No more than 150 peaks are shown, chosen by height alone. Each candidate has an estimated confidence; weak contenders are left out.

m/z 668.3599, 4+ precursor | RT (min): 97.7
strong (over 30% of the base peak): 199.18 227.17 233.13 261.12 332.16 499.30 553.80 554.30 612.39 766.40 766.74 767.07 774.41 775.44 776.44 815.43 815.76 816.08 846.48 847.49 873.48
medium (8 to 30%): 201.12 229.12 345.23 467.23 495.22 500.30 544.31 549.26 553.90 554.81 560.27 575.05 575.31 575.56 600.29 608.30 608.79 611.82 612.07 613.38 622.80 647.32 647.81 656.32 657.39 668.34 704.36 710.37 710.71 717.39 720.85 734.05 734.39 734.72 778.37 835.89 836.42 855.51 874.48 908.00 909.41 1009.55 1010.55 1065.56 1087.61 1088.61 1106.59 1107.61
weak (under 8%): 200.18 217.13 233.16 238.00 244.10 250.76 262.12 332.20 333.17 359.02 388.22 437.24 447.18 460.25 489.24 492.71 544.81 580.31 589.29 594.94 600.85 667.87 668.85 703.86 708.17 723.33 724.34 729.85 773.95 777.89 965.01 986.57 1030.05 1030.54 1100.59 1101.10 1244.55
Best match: IIFPAAEDKEQDLITIVGKEDAVR (99%)
PTMs: none
Elemental formula: C119H196N30O39
Precursor error: -6.4 ppm
Explained intensity: 38%
Bonds covered: 15 of 23
From protein: Vigilin (Hdlbp, G3H4V0)
Species: Cricetulus griseus
Observed mass: 2669.410 Da
Ions assigned:
345.23,y3
460.25,y4
589.29,y5
717.39,y6
774.41,y7
873.48,y8
437.24,y8++
986.57,y9
1087.61,y10
544.31,y10++
600.85,y11++
657.39,y12++
965.01,y17++
710.37,y19+++
1100.59,y20++
734.05,y20+++
766.40,y21+++
575.05,y21++++
815.43,y22+++
611.82,y22++++
227.17,b2
199.18,a2
200.18,a2 M+1
575.31,y21++++ M+1
575.56,y21++++ M+2
612.07,y22++++ M+1
710.71,y19+++ M+1
766.74,y21+++ M+1
767.07,y21+++ M+2
815.76,y22+++ M+1
874.48,y8 M+1
1088.61,y10 M+1
Apparently also in the isolation window: LDPYAYIPLNR, charge 2, m/z 667.86; its peaks: b2 229.12, y4 499.30, b5 560.27, b6 723.33, b7 836.42, y7 846.48, y8 1009.55

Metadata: Biological source: Cricetulus griseus. Sample details: strain: CHO-K1 (monoclonal antibody producing); material: cells; medium: SFM-II; treatment: temperature shift to 31 °C. The protease used was trypsin. Instrument used: Orbitrap Eclipse. Fragmentation used: HCD.